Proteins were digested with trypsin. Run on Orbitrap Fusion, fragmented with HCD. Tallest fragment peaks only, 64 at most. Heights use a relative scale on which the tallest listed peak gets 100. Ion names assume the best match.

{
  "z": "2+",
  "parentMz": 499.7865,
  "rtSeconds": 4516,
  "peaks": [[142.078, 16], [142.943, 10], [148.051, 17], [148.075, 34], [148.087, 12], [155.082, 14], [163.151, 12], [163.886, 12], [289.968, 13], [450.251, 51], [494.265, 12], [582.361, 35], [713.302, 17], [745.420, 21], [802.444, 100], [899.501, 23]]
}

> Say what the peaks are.
802.444 = y7, 450.251 = y8²⁺, 582.361 = y5, 899.501 = y8, 745.420 = y6, 155.082 = internal PG

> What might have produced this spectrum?
VPGYGLQVR[Label:13C(6)15N(4)] - 99%